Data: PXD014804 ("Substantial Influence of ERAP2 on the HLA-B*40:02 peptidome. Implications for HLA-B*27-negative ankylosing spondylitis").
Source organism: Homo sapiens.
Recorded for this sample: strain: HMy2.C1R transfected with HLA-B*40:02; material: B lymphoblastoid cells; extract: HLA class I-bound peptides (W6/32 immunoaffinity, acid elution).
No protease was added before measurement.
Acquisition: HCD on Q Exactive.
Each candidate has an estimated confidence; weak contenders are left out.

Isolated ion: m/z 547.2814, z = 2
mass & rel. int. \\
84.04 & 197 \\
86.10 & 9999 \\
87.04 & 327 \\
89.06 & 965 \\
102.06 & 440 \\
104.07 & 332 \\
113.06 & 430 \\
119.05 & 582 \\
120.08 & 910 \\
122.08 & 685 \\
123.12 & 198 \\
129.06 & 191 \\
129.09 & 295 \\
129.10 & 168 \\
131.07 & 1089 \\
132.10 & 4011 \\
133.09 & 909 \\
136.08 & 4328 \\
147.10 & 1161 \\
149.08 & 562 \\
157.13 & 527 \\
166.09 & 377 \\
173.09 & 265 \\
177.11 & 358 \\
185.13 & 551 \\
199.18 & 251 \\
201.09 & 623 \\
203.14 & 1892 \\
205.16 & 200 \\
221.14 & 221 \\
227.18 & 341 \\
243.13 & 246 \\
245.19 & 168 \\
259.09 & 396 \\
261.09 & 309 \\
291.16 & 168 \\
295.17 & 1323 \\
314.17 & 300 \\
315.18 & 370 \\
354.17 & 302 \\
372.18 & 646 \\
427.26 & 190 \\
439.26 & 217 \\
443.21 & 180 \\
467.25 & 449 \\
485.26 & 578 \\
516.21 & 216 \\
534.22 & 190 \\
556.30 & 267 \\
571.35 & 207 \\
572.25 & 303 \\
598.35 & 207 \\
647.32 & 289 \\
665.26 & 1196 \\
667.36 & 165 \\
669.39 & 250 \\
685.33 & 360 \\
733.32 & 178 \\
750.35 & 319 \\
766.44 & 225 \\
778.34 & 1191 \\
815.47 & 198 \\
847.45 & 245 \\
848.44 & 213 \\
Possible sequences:
  MEFEGAIIAL [95%]
Modifications: none | Elemental formula: C50H80N10O15S | Calculated monoisotopic mass: 1092.5525 Da | Explained intensity: 48% | Cleavages seen: 5 of 9 | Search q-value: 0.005 | Protein match: Protein transport protein Sec61 subunit alpha isoform 1 (SEC61A1, P61619) | Position in protein: 207-216 | Measured neutral mass: 1092.548 Da | Residues whose order the peaks leave open: M1-E2, F3-A6
Fragment assignments: Imm-L/I at 86.10, y1 at 132.10, y2 at 203.14, b6 at 665.26, b7 at 778.34, Imm-F at 120.08, y2-18 at 185.13, Imm-E at 102.06, internal II at 227.18, a7 at 750.35, b2 at 261.09, internal II-28 at 199.18, y8-18 at 815.47, Imm-E-18 at 84.04